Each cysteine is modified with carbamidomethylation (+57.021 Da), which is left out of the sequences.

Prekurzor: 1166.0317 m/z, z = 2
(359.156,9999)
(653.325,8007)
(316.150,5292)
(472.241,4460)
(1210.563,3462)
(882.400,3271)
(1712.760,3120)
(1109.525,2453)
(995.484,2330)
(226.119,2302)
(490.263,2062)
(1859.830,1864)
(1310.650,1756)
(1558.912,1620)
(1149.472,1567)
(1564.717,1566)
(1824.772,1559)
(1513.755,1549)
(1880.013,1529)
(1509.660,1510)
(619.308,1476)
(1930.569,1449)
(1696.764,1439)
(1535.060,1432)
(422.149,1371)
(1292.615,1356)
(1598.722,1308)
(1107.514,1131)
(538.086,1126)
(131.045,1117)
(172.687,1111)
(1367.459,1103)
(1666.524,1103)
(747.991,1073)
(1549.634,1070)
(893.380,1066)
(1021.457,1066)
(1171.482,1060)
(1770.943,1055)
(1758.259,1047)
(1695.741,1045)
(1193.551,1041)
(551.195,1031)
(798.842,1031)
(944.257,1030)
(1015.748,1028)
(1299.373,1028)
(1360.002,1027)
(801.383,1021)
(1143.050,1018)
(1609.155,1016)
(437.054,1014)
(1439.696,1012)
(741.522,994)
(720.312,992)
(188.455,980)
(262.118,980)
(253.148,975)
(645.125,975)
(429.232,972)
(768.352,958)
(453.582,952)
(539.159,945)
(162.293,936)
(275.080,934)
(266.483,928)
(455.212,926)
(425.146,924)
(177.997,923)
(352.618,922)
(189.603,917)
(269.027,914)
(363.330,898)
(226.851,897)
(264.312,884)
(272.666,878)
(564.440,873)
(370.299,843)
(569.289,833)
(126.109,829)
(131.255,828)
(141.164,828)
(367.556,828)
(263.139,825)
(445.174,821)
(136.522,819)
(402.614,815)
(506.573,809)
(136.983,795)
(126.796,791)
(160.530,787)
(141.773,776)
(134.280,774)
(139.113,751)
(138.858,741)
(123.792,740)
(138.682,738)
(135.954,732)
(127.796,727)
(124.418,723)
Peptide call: (carb)-SLDLFNCEVTNLNDYRESV, 0.99
PTMs: carbamylation on the N-terminus
Precursor error: +0.2 ppm
Species: Homo sapiens
Neutral mass: 2330.049 Da
Residues the ladder does not order: L2-D3, E8-V9, R16-V19
What each peak is:
359.156	b3
653.325	y5
316.150	y3-H2O
472.241	b4
1210.563	y10
882.400	y7
1712.760	y14
1109.525	y9
995.484	y8
226.119	b2-H2O
490.263	y4
1859.830	y15
1824.772	b15-NH3
619.308	b5
422.149	internal FNC
1292.615	y11-NH3
1598.722	y13
131.045	b1
893.380	b7
1695.741	y14-NH3
1193.551	y10-NH3
551.195	internal FNCE
262.118	internal FN
768.352	y6
275.080	internal NC

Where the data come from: Organism: Homo sapiens. Recorded for this sample: clinical group: histologically normal; time: adult; material: CD4+ T cells; extract: basic reversed-phase peptide fractionation; method: basic reversed-phase fractionation, LTQ Orbitrap Elite; fraction: 10. The fragmentation method was HCD.